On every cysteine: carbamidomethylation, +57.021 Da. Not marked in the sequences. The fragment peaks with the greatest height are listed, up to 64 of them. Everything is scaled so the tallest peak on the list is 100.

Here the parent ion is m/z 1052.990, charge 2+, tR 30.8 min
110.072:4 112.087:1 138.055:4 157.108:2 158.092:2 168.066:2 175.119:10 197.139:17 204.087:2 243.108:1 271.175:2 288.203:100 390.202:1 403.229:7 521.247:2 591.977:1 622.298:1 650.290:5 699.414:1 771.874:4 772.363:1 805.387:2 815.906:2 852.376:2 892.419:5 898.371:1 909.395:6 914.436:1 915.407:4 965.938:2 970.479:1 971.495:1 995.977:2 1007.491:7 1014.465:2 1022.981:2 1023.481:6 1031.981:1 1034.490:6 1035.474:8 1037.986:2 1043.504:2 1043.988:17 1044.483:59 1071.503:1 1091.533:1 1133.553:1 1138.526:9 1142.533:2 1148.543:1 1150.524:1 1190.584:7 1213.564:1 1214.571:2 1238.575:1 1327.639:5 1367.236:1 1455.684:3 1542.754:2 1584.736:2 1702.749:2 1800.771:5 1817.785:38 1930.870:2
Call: NYSREQHGVAASCLEDLR (99%)
Elemental formula: C86H137N29O31S | Calculated monoisotopic mass: 2103.9756 Da | Protein match: DNA fragmentation factor subunit alpha (DFFA, O00273) | Residues: 26-43 | Organism: Homo sapiens | Observed mass: 2103.965 Da
Peak identities:
110.072 4 imm. H
112.087 1 imm. R-NH3
138.055 4 none
157.108 2 y1-H2O
158.092 2 y1-NH3
168.066 2 none
175.119 10 y1
197.139 17 none
204.087 2 none
243.108 1 none
271.175 2 y2-NH3
288.203 100 y2
390.202 1 none
403.229 7 y3
521.247 2 b4
591.977 1 none
622.298 1 a5
650.290 5 b5
699.414 1 none
771.874 4 none
772.363 1 none
805.387 2 y6
815.906 2 none
852.376 2 none
892.419 5 y7
898.371 1 b7-NH3
909.395 6 b16++
914.436 1 y16++
915.407 4 b7
965.938 2 b17++
970.479 1 none
971.495 1 none
995.977 2 y17++
1007.491 7 none
1014.465 2 none
1022.981 2 none
1023.481 6 none
1031.981 1 none
1034.490 6 y9
1035.474 8 none
1037.986 2 none
1043.504 2 a9
1043.988 17 p-H2O++
1044.483 59 p-NH3++
1071.503 1 b9
1091.533 1 none
1133.553 1 y10
1138.526 9 none
1142.533 2 b10
1148.543 1 none
1150.524 1 none
1190.584 7 y11
1213.564 1 b11
1214.571 2 b11 13C
1238.575 1 none
1327.639 5 y12
1367.236 1 none
1455.684 3 y13
1542.754 2 none
1584.736 2 y14
1702.749 2 b15
1800.771 5 b16-NH3
1817.785 38 b16
1930.870 2 b17

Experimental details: Organism of origin: Homo sapiens. Recorded for this sample: strain: HEK293; material: cells; extract: total proteome; method: SILAC labelling; fraction: 03. Enzyme: trypsin. Ion dissociation was performed by HCD.